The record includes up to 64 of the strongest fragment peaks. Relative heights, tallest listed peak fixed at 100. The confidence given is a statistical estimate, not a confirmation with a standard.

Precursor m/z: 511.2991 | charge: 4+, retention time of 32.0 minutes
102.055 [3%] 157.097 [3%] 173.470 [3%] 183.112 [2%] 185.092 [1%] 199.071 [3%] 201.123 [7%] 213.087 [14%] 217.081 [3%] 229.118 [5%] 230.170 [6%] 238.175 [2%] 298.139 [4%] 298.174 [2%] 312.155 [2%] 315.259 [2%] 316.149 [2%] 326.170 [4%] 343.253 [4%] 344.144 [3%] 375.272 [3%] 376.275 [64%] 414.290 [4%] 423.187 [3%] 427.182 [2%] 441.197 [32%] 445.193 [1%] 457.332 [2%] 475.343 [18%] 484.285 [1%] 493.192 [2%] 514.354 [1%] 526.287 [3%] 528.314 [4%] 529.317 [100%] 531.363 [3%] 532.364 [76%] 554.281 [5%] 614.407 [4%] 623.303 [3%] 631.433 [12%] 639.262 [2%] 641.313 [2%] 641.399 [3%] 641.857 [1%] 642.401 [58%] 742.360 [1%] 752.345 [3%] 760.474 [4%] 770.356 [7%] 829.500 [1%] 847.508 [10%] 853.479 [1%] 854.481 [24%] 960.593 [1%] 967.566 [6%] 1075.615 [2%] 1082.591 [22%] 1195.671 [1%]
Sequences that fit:
- [TMT6plex]-IADIPDIDISEVGVK[TMT6plex], 99%
Calculated mass: 2041.1713 Da
Explained intensity: 92%
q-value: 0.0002
Precursor neutral mass: 2041.167 Da
Stretches of unproven order: P5-D6
Annotated peaks:
- immonium E, 102.055
- int(VG), 157.097
- int(IS-H2O), 183.112
- int(PD-CO), 185.092
- int(SE-H2O), 199.071
- int(IS), 201.123
- int(PD), 213.087
- int(SE), 217.081
- int(DI), 229.118
- intact tag, 230.170
- y2²⁺, 238.175
- int(DIS-H2O), 298.139
- a1, 315.259
- int(DIS), 316.149
- int(DIP), 326.170
- b1, 343.253
- int(DID), 344.144
- y1, 376.275
- b2, 414.290
- int(DIPD), 441.197
- int(DISE), 445.193
- y2-H2O, 457.332
- y2, 475.343
- y3-H2O, 514.354
- b3, 529.317
- y3, 532.364
- int(PDIDI), 554.281
- y4-NH3, 614.407
- y4, 631.433
- int(PDIDIS), 641.313
- b4, 642.401
- y5, 760.474
- y6-H2O, 829.500
- y6, 847.508
- b6, 854.481
- y7, 960.593
- b7, 967.566
- y8, 1075.615
- b8, 1082.591
- b9, 1195.671

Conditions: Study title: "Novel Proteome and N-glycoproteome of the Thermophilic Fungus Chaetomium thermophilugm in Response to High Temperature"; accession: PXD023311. Species: Thermochaetoides thermophila. Conditions of this sample: strain: CGMCC 3.17990; material: mycelium; medium: CCM medium; time: 3 days growth; temperature: 30, 50 and 55 °C mixed in one TMT set; fraction: 15. Proteolysis was carried out with trypsin. Acquisition details: instrument Q Exactive Plus, fragmentation HCD.